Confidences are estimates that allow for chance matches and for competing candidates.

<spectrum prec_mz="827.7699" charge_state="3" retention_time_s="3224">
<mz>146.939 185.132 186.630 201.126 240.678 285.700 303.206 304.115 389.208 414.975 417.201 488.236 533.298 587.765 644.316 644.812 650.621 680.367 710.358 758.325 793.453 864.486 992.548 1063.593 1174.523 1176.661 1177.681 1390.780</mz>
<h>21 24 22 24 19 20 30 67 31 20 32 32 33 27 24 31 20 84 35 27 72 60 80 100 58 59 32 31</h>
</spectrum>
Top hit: TSDIAGDGTTTATILAQAIFTEGVK (99%)
PTMs: none
Chemical formula: C107H177N27O40
Calculated mass: 2480.2646 Da
Error: +9.4 ppm
Intensity explained: 69%
Cleavages seen: 12 of 24
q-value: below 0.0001
Protein: Chaperonin GroEL (groL, A0A4V0YRB5)
Position in protein: 81-105
Precursor neutral mass: 2480.288 Da
Order taken from the database: T1-D3, G6-A12, T13-I14, T21-E22, G23-K25
Fragment annotation:
303.206  y3
533.298  y5
680.367  y6
793.453  y7
864.486  y8
992.548  y9
1063.593  y10
1176.661  y11
1390.780  y13
304.115  b3
417.201  b4
488.236  b5
1174.523  b13-H2O
389.208  a4

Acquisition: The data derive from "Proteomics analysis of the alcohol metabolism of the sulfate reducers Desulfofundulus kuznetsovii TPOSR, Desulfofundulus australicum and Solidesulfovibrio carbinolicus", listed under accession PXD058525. Conditions of this sample: material: cells; genotype: wild type; treatment: electron donor: ethanol; dose: 20 mM; medium: sulfate basal medium with cobalt and vitamin B12; time: mid-exponential phase. Digestion protease: trypsin. Data were collected with HCD fragmentation on Orbitrap Exploris 480.